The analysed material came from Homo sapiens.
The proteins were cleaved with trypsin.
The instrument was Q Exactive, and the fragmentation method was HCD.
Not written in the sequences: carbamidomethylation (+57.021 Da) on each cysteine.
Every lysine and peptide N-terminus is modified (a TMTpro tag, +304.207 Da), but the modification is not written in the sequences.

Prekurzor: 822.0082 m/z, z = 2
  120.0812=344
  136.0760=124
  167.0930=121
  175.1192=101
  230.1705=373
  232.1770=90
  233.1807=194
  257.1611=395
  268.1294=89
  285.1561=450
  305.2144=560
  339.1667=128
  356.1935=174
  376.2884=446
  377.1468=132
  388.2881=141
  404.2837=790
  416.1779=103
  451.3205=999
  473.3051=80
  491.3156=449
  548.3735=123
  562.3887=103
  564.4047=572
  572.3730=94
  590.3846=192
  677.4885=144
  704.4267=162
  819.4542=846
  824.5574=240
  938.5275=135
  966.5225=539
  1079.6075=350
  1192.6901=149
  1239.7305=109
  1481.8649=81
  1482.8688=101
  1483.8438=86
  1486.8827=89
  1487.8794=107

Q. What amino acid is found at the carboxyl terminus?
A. It is lysine (K).

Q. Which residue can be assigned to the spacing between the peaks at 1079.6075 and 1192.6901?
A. Observed 113.0826, residue mass 113.0841, matched to leucine or isoleucine (L/I).

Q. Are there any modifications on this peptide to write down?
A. No, nothing to report.

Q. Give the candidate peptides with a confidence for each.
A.
  VSVNDFIIK (99%)

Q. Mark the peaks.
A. imm(F) (120.0812), cleaved tag (305.2144), a1+ (376.2884), NDF internal (377.1468), b1+ (404.2837), SVND internal (416.1779), y1+ (451.3205), b2-H2O+ (473.3051), b2+ (491.3156), a3+ (562.3887), y2+ (564.4047), b3-H2O+ (572.3730), b3+ (590.3846), y3+ (677.4885), b4+ (704.4267), b5+ (819.4542), y4+ (824.5574), a6+ (938.5275), b6+ (966.5225), b7+ (1079.6075), b8+ (1192.6901), y8+ (1239.7305)

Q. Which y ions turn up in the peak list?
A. y1, y2, y3, y4 and y8.